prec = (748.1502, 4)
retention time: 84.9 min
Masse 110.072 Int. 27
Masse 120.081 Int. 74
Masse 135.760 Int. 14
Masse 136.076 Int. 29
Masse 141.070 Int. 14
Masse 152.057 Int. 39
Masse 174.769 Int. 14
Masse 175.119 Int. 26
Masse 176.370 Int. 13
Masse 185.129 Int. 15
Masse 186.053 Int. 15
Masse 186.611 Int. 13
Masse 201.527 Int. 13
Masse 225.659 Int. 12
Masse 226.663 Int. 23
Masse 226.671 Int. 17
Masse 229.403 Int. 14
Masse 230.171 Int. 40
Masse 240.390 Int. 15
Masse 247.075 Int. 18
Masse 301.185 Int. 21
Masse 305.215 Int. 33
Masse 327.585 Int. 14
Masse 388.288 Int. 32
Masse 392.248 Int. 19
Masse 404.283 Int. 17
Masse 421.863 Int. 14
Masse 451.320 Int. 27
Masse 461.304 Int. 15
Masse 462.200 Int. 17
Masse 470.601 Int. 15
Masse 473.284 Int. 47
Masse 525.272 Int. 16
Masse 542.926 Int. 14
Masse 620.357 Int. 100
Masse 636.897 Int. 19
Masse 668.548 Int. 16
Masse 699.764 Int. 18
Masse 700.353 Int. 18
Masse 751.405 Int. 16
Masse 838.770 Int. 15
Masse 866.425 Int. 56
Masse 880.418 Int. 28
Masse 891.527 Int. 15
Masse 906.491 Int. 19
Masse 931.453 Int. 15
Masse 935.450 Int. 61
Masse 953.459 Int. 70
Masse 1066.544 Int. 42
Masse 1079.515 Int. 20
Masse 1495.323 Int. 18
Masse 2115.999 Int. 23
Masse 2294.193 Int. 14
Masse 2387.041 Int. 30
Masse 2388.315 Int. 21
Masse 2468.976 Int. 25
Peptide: (+304.21)-SLDMDSIIAEVK(+304.21)AQYEDIANR
ID confidence: firm
Precursor error: -0.2 ppm
Intensity explained: 39%
Backbone bonds with an ion: 10 of 20
Species: Homo sapiens
Measured neutral mass: 2988.572 Da
Peak assignments: {"136.08": "immonium Y", "175.12": "y1", "305.22": "tag ion", "392.25": "b1", "473.28": "y4", "620.36": "b3", "751.41": "b4", "866.43": "b5", "880.42": "y7", "935.45": "b6-H2O", "953.46": "b6", "1066.54": "b7", "1079.52": "y9"}

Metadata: This sample is of Homo sapiens origin. Experimental condition: strain: LNCaP; material: nuclear lysate. Digested with trypsin. Mass spectrometer: Orbitrap Exploris 480. Fragmentation method: HCD.